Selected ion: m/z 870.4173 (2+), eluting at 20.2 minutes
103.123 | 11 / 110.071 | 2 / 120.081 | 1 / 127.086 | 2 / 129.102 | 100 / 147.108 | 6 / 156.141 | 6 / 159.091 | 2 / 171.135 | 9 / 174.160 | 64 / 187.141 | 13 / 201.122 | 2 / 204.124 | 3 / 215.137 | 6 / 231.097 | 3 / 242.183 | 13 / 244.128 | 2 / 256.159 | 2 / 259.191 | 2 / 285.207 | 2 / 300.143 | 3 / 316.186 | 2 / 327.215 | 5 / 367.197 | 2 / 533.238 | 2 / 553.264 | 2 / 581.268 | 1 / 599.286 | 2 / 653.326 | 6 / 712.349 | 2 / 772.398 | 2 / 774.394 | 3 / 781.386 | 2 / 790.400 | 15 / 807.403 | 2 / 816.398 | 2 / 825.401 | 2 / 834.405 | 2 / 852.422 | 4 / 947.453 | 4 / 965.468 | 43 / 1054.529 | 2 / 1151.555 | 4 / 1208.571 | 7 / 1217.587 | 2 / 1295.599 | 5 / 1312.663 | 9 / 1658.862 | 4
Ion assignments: y1-H2O 129.10 | imm W 159.09 | a2 187.14 | b2 215.14 | b3 316.19 | y3 367.20 | y6 653.33 | y7 781.39 | y9-H2O 947.45 | y9 965.47 | y10 1151.56 | y11 1208.57 | y12 1295.60
Shortlist:
1. TITESGWPSQGQTYGK [almost certain, 99%]
Modifications: none | Chemical formula: C76H114N20O27 | Calculated monoisotopic mass: 1738.8162 Da | Mass error: +2.2 ppm | Matched intensity: 50% | Backbone bonds with an ion: 9 of 15 | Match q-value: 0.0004 | Observed mass: 1738.820 Da | Residues the ladder does not order: T1-I2, P8-S9, G11-T13, Y14-K16

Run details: Enzyme: trypsin.